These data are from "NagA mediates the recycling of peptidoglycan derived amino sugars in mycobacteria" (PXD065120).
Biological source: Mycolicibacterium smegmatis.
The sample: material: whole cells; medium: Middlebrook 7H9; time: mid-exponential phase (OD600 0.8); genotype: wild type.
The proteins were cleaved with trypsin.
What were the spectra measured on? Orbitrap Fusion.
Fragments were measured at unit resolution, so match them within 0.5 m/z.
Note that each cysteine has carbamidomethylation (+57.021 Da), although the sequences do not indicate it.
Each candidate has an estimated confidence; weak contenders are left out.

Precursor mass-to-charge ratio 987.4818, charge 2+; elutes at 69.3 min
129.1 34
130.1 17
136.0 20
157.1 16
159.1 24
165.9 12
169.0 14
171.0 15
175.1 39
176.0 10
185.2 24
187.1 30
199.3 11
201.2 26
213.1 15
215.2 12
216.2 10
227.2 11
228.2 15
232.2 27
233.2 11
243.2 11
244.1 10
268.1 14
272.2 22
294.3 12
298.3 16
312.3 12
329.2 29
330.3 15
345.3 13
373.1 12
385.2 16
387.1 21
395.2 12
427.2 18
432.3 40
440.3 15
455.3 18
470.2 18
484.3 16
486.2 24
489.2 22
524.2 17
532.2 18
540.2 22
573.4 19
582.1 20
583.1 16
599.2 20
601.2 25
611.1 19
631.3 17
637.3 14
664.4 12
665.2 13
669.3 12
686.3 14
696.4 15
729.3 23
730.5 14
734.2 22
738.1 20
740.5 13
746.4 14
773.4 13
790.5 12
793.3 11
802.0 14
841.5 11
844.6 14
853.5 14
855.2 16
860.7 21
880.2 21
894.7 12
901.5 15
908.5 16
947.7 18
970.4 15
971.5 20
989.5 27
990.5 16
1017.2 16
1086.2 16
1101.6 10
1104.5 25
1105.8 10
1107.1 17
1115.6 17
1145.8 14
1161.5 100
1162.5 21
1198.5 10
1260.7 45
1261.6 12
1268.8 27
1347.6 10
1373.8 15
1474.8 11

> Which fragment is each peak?
175.1: y1 +R
432.3: y4 +GAE
989.5: y8
1104.5: y9 +D
1161.5: y10 +G
1260.7: y11 +V
1373.8: y12 +L
1474.8: y13 +T
738.1: y13 2+
157.1: b2 +GV
272.2: b3 +D
387.1: b4 +D
601.2: b6 +LT
971.5: y8-H2O
696.4: b7-H2O
129.1: a2
573.4: a6
686.3: a7
159.1: W immonium
990.5: y8 isotope
1162.5: y10 isotope
1261.6: y11 isotope

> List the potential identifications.
GVDDLTLVGDEWNKGAER (prob. 0.98)

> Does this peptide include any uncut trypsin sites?
It contains 1, located after K14.